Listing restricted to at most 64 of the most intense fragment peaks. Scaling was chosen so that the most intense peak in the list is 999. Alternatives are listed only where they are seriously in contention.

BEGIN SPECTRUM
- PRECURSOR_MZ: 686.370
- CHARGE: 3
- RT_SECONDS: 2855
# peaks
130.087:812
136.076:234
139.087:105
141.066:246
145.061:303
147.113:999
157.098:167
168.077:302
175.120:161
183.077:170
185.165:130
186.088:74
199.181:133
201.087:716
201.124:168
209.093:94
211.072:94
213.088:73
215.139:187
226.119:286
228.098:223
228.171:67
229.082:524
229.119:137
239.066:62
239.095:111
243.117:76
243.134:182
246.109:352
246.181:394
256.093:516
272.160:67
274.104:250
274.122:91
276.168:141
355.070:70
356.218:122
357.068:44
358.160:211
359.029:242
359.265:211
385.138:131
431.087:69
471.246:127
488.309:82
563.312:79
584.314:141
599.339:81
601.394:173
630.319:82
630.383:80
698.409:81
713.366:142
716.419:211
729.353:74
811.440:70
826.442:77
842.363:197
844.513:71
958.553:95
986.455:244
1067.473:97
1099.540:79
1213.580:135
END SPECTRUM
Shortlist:
* (cam)-DTEGLRQELNKDLELVK [75%]
* another sequence or form [25%]
Precursor neutral mass: 2056.088 Da
Matched peaks:
147.11 → y1+
130.09 → y1-NH3+
256.09 → b2-H2O+
246.18 → y2+
246.11 → a2+
145.06 → a1+
274.10 → b2+
986.46 → b8+
359.27 → y3+
358.16 → int(DLE)
716.42 → y6+
215.14 → int(EL-CO)
243.13 → int(EL)
601.39 → y5+
201.12 → int(DL-CO)
229.12 → int(DL)
1213.58 → b10+
385.14 → b3-H2O+
471.25 → int(DLEL)
356.22 → int(LEL)
958.55 → y8+
488.31 → y4+
698.41 → y6-H2O+
1099.54 → b9+
729.35 → b6+
844.51 → y7+
228.17 → y2-H2O+

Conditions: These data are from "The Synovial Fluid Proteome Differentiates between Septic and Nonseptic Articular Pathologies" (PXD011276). The sample originates from Equus caballus. Sample conditions: material: synovial fluid; health: healthy; collection: post mortem, abattoir; extract: ProteoMiner low-abundance protein enrichment, on-bead tryptic digest. Cleaved with trypsin. Spectra from Q Exactive.